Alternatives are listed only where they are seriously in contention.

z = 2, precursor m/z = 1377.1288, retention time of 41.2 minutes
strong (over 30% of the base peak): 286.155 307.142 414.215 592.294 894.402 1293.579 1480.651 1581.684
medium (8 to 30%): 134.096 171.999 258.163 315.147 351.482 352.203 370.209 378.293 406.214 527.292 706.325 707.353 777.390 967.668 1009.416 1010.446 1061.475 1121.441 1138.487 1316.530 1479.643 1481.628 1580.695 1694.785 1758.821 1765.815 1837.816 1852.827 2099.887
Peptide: VWQIQSC(cam)SALTGEGVQDGMNWVC(cam)K (near certain, 99%)
Mods: carbamidomethylation on C7 and carbamidomethylation on C23
Formula: C117H181N33O38S3
Calculated mass: 2752.2407 Da
Explained intensity: 55%
Protein: ADP-ribosylation factor-like protein 3 (ARL3, P36405)
Protein positions: 152-175
Organism: Homo sapiens
Measured neutral mass: 2752.243 Da
Assigned peaks:
b3	414.215
b2	286.155
y2	307.142
y7	894.402
y11	1293.579
y4	592.294
WQ internal	315.147
b4	527.292
QIQ internal	370.209
y13	1479.643
y5	706.325
y3	406.214
y8	1009.416
y14	1580.695
a2	258.163

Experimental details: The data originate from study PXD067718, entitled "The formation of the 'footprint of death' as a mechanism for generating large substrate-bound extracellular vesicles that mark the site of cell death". Sampled organism(s): Homo sapiens. Experimental condition: strain: A431; treatment: BH3-mimetic cocktail (ABT-737 plus S63845); dose: 2.5 µM ABT-737, 0.5 µM S63845. Peptides were produced with trypsin as the protease. The mass spectrometer used was Orbitrap Eclipse, with HCD as the fragmentation method.